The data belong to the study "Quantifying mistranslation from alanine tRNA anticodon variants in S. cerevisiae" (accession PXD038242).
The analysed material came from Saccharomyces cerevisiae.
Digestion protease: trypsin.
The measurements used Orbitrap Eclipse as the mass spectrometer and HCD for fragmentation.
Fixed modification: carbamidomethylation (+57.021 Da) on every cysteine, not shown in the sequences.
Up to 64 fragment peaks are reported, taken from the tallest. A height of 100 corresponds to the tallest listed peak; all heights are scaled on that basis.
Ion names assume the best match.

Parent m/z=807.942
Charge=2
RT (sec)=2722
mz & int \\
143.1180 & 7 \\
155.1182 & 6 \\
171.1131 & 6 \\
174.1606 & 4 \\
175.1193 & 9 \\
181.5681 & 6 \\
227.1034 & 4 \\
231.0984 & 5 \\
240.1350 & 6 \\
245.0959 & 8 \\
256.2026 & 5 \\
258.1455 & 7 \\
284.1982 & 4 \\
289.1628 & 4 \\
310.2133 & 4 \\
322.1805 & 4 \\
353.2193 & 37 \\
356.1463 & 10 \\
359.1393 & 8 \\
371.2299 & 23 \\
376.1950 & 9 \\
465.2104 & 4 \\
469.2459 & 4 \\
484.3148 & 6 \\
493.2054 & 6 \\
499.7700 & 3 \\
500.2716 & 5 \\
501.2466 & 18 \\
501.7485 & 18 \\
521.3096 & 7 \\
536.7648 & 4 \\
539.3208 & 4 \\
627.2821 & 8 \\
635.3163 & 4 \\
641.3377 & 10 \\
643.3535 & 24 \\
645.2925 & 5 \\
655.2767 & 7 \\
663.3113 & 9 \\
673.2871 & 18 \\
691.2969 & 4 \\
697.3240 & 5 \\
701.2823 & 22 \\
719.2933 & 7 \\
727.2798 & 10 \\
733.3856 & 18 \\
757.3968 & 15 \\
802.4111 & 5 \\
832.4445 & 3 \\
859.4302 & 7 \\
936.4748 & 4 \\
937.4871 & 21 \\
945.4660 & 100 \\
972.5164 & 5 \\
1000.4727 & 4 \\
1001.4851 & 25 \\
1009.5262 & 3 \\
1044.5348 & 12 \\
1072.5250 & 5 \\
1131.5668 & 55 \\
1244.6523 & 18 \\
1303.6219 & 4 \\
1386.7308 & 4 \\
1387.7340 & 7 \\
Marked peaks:
immonium K(ac) 143.1180
y1 175.1193
b3-H2O 353.2193
b3 371.2299
b4 484.3148
y6 733.3856
y8 945.4660
y9 1044.5348
y10 1131.5668
y11 1244.6523
Proposed sequence: LSK[Acetyl]ISVPDGK[Acetyl]TTER (40%)
Precursor neutral mass: 1613.869 Da